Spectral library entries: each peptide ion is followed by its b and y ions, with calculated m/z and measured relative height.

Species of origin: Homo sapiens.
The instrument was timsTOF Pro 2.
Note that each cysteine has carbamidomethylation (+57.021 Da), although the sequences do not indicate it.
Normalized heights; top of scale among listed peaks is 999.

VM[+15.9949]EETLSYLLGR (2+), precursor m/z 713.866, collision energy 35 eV
232.140 666 y(2)
376.154 541 b(3)
458.309 853 y(4)
505.196 520 b(4)
606.244 135 b(5)
621.372 989 y(5)
708.404 999 y(6)
719.328 999 b(6)
821.488 739 y(7)
922.536 583 y(8)
969.423 552 b(8)
1051.578 593 y(9)
1180.621 593 y(10)

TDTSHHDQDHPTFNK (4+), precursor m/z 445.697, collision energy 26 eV
217.082 184 b(2)
261.156 237 y(2)
303.666 372 y(5)++
318.130 295 b(3)
372.195 160 y(6)++
408.224 267 y(3)
429.709 206 y(7)++
461.686 166 b(8)++
493.738 323 y(8)++
509.272 455 y(4)
519.200 175 b(9)++
542.221 114 b(5)
551.252 381 y(9)++
587.729 286 b(10)++
606.325 907 y(5)
619.781 999 y(10)++
636.255 569 b(11)++
679.279 65 b(6)
686.779 175 b(12)++
688.311 372 y(11)++
731.827 215 y(12)++
743.383 519 y(6)
760.313 166 b(13)++
782.350 154 y(13)++
794.306 138 b(7)
858.410 172 y(7)
986.469 135 y(8)
1037.392 175 b(9)
1101.496 157 y(9)
1238.555 117 y(10)

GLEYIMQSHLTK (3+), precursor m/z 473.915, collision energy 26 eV
422.721 590 y(7)++
479.263 780 y(8)++
498.303 257 y(4)
560.795 619 y(9)++
585.336 999 y(5)
625.316 875 y(10)++
713.394 495 y(6)
844.435 476 y(7)
957.519 95 y(8)